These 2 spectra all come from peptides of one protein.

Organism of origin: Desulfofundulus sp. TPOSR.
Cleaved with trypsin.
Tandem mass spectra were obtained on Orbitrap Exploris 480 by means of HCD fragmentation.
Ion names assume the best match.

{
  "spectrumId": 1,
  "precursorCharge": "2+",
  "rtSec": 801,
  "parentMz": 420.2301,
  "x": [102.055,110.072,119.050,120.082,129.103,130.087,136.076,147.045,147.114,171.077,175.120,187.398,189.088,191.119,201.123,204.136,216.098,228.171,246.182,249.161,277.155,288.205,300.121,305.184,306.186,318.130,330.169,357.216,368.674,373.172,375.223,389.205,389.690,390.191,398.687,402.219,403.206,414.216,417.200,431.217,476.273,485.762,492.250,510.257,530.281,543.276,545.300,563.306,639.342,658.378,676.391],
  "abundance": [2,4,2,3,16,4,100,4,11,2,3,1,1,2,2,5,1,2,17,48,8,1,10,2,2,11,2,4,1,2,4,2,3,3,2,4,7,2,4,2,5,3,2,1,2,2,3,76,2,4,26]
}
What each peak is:
147.114	y1 +K
246.182	y2 +V
375.223	y3 +E
476.273	y4 +T
563.306	y5 +S
676.391	y6 +L
277.155	b2 +YL
129.103	y1-H2O
130.087	y1-NH3
228.171	y2-H2O
357.216	y3-H2O
545.300	y5-H2O
658.378	y6-H2O
249.161	a2
171.077	int(ST-H2O)
189.088	int(ST)
201.123	int(LS)
300.121	int(STE-H2O)
318.130	int(STE)
330.169	int(TEV)
417.200	int(STEV)
431.217	int(LSTE)
102.055	imm E
136.076	imm Y
Putative peptide: YLSTEVK
Assignment confidence: 99%
Runners-up: none

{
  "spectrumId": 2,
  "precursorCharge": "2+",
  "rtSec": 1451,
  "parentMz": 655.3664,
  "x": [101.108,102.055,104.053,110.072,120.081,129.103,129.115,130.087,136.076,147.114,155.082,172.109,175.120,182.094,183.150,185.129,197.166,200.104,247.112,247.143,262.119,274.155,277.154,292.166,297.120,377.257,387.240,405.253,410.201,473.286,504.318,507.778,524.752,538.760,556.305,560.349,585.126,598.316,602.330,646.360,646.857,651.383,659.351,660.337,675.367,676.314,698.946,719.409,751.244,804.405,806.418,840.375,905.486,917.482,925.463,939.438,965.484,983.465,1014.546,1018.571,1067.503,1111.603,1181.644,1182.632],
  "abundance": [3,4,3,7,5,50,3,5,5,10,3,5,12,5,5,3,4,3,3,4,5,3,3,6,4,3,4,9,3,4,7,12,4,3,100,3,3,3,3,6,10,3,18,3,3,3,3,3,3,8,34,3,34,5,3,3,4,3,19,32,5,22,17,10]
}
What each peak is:
175.120	y1 +R
473.286	y4 +GQI
602.330	y5 +E
659.351	y6 +G
806.418	y7 +F
905.486	y8 +V
1018.571	y9 +I
1181.644	y10 +Y
292.166	b2 +KY
405.253	b3 +I
504.318	b4 +V
651.383	b5 +F
274.155	b2-H2O
387.240	b3-H2O
101.108	a1
377.257	a3
646.360	precursor-H2O^2
646.857	precursor-NH3^2
102.055	imm E
120.081	imm F
129.115	imm R
136.076	imm Y
Putative peptide: KYIVFGEGQIR
Assignment confidence: 90%
Runners-up: none

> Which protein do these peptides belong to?
Gamma-glutamyl phosphate reductase (proA, A0A1M6FHS5, Desulfofundulus thermosubterraneus).

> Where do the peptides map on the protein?
YLSTEVK (25-31), KYIVFGEGQIR (409-419).

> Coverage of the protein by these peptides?
Of the 420 residues in the protein, the peptides cover 18, or 4%.